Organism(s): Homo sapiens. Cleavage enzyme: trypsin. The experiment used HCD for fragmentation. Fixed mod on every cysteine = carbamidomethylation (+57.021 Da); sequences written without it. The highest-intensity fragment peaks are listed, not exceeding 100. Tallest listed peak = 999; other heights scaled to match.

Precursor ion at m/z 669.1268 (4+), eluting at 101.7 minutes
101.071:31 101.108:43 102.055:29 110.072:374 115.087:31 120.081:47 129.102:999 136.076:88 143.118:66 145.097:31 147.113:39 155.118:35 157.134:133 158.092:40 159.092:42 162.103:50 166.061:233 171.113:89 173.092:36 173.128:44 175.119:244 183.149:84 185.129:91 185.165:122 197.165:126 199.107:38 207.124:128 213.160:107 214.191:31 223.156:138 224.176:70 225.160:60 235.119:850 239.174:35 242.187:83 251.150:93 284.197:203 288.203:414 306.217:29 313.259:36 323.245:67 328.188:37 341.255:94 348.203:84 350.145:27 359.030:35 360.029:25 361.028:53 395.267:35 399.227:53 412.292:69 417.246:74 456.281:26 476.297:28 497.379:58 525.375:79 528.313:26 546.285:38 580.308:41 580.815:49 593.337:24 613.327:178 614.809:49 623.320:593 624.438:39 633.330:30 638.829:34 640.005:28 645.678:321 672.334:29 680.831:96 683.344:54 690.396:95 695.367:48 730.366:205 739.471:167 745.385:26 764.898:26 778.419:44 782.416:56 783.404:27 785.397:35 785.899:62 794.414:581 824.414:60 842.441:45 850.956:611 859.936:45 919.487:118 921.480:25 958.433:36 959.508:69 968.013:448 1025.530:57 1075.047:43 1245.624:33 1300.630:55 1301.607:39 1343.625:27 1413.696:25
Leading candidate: KLVAIVDPHIKVDSGYRVHEELR (prob. 0.99)
Share of listed intensity explained: 75%
Bonds covered: 18 of 22
Protein: Neutral alpha-glucosidase AB (GANAB, Q14697)
Location: 462-484
Neutral mass: 2672.478 Da
Marked peaks: 101.108 -> a1 | 102.055 -> E immonium | 110.072 -> H immonium | 136.076 -> Y immonium | 143.118 -> int(VA-CO) | 157.134 -> int(AI-CO) | 158.092 -> y1-NH3 | 171.113 -> int(VA) | 175.119 -> y1 | 185.129 -> int(AI) | 185.165 -> int(LV-CO) | 207.124 -> int(PH-CO) | 213.160 -> int(LV) | 214.191 -> a2 | 223.156 -> int(HI-CO) | 224.176 -> b2-H2O | 225.160 -> b2-NH3 | 235.119 -> int(PH) | 242.187 -> b2 | 251.150 -> int(HI) | 284.197 -> int(LVA) | 288.203 -> y2 | 313.259 -> a3 | 323.245 -> b3-H2O | 328.188 -> int(IVD) | 341.255 -> b3 | 348.203 -> int(PHI) | 350.145 -> int(DPH) | 395.267 -> b4-NH3 | 399.227 -> int(AIVD) | 412.292 -> b4 | 417.246 -> y3 | 456.281 -> int(IKVD) | 476.297 -> int(PHIK) | 497.379 -> a5 | 525.375 -> b5 | 546.285 -> y4 | 613.327 -> y15 3+ | 614.809 -> y10-NH3 2+ | 623.320 -> y10 2+ | 624.438 -> b6 | 645.678 -> y16 3+ | 680.831 -> y11 2+ | 683.344 -> y5 | 690.396 -> int(PHIKVD) | 730.366 -> y12 2+ | 739.471 -> b7 | 778.419 -> y20 3+ | 782.416 -> y6 | 785.899 -> y13-NH3 2+ | 794.414 -> y13 2+ | 842.441 -> y14-NH3 2+ | 850.956 -> y14 2+ | 919.487 -> y15 2+ | 959.508 -> y16-NH3 2+ | 968.013 -> y16 2+ | 1025.530 -> y17 2+ | 1245.624 -> y10 | 1343.625 -> y11-NH3